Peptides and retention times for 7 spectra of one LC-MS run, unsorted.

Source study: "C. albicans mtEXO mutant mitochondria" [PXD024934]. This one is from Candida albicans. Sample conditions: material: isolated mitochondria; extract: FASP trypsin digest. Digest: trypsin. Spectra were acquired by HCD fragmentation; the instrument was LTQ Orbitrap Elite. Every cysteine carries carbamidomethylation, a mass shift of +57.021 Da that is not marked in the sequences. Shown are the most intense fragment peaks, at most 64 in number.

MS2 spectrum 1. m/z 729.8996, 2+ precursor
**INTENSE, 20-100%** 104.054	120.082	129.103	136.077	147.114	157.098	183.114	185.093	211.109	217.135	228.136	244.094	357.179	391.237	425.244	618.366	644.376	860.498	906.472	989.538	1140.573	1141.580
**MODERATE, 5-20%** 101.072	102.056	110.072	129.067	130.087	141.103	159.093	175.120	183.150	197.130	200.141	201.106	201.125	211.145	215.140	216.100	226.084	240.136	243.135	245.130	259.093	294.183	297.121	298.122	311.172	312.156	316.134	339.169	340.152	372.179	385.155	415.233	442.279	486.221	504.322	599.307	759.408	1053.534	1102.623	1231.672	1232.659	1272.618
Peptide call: INEIEEINLPFK (prob. 99%)
Peak identities:
imm E	102.056
imm F	120.082
y1-H2O	129.103
y1-NH3	130.087
y1	147.114
internal-LP-CO	183.150
a2	200.141
b2-NH3	211.109
internal-LP	211.145
internal-EI-CO	215.140
internal-NE-CO	216.100
internal-PF-CO	217.135
internal-NE-H2O	226.084
b2	228.136
internal-EI	243.135
internal-NE	244.094
internal-PF	245.130
internal-EE	259.093
y2	294.183
b3-H2O	339.169
b3-NH3	340.152
b3	357.179
internal-EIE	372.179
y3	391.237
internal-NEIE	486.221
y4	504.322
b5	599.307
y5	618.366
y7	860.498
y8	989.538
y9	1102.623
y10	1231.672
Probably co-isolated: SPMSFFDTTPIGR (2+), giving y1 175.120, b2 185.093, b3 316.134, y4 442.279, y6 644.376, y7 759.408, y8 906.472, y10 1140.573
tR = 118.0 min

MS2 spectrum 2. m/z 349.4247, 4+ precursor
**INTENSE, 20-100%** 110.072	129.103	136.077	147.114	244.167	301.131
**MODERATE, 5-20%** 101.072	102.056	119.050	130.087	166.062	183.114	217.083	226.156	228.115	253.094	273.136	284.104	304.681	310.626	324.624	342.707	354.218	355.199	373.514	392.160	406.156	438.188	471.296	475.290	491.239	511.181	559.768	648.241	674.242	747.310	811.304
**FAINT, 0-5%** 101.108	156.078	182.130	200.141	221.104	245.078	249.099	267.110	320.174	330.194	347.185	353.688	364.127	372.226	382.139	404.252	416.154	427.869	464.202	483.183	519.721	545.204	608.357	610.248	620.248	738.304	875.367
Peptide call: IYHDEEHVQPK (prob. 99%)
Peak identities:
imm Q	101.072
imm K	101.108
imm E	102.056
imm H	110.072
y1-H2O	129.103
y1-NH3	130.087
imm Y	136.077
y1	147.114
internal-DE-CO	217.083
y2-H2O	226.156
y2	244.167
internal-DE	245.078
internal-EH-H2O	249.099
internal-HD	253.094
internal-EH	267.110
internal-YH-CO	273.136
internal-YH	301.131
y5^2	304.681
y3-H2O	354.218
y3-NH3	355.199
internal-HDE-H2O	364.127
y3	372.226
y9^3	373.514
internal-HDE	382.139
y10^3	427.869
y4	471.296
y8^2	491.239
internal-HDEE	511.181
internal-YHDE	545.204
y9^2	559.768
y5	608.357
tR = 22.1 min

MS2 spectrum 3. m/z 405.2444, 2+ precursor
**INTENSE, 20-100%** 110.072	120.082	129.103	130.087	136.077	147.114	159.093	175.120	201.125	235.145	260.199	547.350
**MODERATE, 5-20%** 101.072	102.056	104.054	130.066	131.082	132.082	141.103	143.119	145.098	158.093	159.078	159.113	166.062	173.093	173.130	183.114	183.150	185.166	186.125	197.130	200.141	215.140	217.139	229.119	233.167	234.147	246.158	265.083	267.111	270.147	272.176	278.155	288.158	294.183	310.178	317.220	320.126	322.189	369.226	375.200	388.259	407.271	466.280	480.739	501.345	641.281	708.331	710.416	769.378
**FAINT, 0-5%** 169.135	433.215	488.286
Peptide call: VYSSILK (prob. 90%)
Peak identities:
y1-H2O	129.103
y1-NH3	130.087
imm Y	136.077
y1	147.114
a2	235.145
y2	260.199
y5	547.350
y6	710.416
tR = 45.8 min

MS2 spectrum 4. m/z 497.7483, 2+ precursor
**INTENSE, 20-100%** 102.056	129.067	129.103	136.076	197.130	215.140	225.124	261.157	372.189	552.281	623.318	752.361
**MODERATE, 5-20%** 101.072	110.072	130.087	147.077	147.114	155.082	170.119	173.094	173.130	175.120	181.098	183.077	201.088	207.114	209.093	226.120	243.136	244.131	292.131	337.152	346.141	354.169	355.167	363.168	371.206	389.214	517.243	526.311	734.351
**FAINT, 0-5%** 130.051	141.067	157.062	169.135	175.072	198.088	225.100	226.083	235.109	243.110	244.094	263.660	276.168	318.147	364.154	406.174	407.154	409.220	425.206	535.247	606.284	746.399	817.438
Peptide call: EIEAYQNK (prob. 99%)
Peak identities:
imm Q	101.072
a1	102.056
y1-H2O	129.103
y1-NH3	130.087
imm Y	136.076
y1	147.114
internal-EA-CO	173.094
internal-EA-H2O	183.077
internal-EA	201.088
internal-AY-CO	207.114
a2	215.140
b2-H2O	225.124
internal-AY	235.109
internal-QN	243.110
b2	243.136
y2-NH3	244.131
y2	261.157
internal-YQ	292.131
internal-EAY-H2O	346.141
b3-H2O	354.169
internal-AYQ	363.168
internal-EAY	364.154
y3-H2O	371.206
y3-NH3	372.189
y3	389.214
internal-YQN	406.174
b4-H2O	425.206
y4	552.281
b5	606.284
y5	623.318
y6-H2O	734.351
y6	752.361
tR = 24.1 min

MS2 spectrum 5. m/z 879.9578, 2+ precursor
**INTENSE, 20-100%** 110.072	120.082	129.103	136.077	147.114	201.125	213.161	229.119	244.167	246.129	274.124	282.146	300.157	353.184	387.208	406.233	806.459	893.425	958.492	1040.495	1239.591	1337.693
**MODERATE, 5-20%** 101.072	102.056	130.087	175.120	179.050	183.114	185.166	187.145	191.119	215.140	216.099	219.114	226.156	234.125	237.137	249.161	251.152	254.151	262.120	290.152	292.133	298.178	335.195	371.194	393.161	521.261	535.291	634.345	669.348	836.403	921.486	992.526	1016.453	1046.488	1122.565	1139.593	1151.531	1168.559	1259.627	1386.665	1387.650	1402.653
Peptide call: CLILHYDMLNELPK (prob. 99%)
Peak identities:
imm E	102.056
imm H	110.072
y1-H2O	129.103
y1-NH3	130.087
imm Y	136.077
y1	147.114
y2-H2O	226.156
y2	244.167
a2	246.129
b2	274.124
b3	387.208
b8	1046.488
y9	1122.565
y10	1259.627
b11	1402.653
tR = 116.4 min

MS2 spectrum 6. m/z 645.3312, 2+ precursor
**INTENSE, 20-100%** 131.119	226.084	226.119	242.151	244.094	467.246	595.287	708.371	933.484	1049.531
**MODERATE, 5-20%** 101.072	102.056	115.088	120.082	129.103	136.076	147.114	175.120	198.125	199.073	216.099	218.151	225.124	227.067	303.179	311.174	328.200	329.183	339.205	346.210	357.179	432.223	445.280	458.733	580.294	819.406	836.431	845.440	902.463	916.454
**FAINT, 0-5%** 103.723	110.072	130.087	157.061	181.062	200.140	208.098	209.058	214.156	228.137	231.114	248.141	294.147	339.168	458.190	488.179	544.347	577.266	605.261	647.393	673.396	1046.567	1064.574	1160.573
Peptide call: ENLPQLYEQR (prob. 99%)
Peak identities:
imm Q	101.072
a1	102.056
imm Y	136.076
y1	175.120
internal-PQ-CO	198.125
internal-NL-CO	200.140
a2	216.099
b2-H2O	226.084
internal-PQ	226.119
b2-NH3	227.067
internal-NL	228.137
b2	244.094
y2	303.179
a3	329.183
b3-H2O	339.168
internal-LPQ	339.205
b3	357.179
y3	432.223
y7-NH3^2	458.733
y7^2	467.246
y4	595.287
y5	708.371
y6-NH3	819.406
y6	836.431
y7-NH3	916.454
y7	933.484
y8	1046.567
Probably co-isolated: IQFGGDEVVQAK (2+), giving y1 147.114, y2 218.151, b2 242.151, y3 346.210, y4 445.280, y5 544.347, y6 673.396, y8 845.440, y9 902.463, y10 1049.531
tR = 65.3 min

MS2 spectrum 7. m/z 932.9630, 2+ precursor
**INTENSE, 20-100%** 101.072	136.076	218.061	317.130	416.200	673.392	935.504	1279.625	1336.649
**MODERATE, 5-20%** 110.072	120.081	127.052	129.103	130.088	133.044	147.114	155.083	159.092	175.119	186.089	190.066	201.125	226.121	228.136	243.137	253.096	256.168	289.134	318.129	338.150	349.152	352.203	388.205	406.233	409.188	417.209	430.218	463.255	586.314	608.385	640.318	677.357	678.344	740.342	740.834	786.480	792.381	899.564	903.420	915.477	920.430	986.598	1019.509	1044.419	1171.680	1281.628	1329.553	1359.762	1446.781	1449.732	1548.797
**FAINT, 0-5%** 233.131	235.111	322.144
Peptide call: CGVVLGPYVQDSNTEVK (prob. 99%)
Peak identities:
imm Q	101.072
y1-H2O	129.103
y1-NH3	130.088
a1	133.044
imm Y	136.076
y1	147.114
internal-GP	155.083
a2	190.066
b2	218.061
internal-VQ	228.136
internal-GVV	256.168
a3	289.134
b3	317.130
a4	388.205
b4	416.200
y11^2	640.318
y6	677.357
y7	792.381
y8-NH3	903.420
y8	920.430
y9	1019.509
y11	1279.625
y12	1336.649
y13	1449.732
y14	1548.797
tR = 78.1 min